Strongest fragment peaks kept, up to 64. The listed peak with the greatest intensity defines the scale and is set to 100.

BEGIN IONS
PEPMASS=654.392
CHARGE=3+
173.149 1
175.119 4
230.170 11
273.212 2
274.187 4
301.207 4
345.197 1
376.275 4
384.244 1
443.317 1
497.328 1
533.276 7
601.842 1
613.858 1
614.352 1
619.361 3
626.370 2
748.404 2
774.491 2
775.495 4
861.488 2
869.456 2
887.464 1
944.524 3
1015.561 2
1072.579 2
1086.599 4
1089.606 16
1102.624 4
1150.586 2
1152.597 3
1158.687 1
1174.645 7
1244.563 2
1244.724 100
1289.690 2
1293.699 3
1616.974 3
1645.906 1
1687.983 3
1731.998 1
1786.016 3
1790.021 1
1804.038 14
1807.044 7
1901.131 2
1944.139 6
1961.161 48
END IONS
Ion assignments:
175.119 → y1
230.170 → tag ion
274.187 → y2
345.197 → b1
1616.974 → y9
1687.983 → b8
1961.161 → p
Putative peptide: (tmt)-DLEK(tmt)QK(tmt)EEVR, probability 90%
Mods: a TMT 6/10/11-plex tag on the N-terminus, a TMT 6/10/11-plex tag on K4 and a TMT 6/10/11-plex tag on K6
Theoretical neutral mass: 1960.1562 Da
Share of listed intensity explained: 25%
Source protein: Tripartite motif-containing protein 29 (TRIM29, Q14134)
Measured neutral mass: 1960.154 Da
Order not fixed by the main ion series: L2-E8

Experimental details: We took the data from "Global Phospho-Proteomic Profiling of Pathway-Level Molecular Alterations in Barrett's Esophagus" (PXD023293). organism=Homo sapiens. Conditions of this sample: material: esophageal biopsy; multiplexed: Barrett's esophagus, paired adjacent normal and non-Barrett's control biopsies. Proteolysis was carried out with trypsin. The measurements were made on Q Exactive HF-X. The peak lists were processed by MaxQuant, which moves fragments of known charge to their 1+ m/z.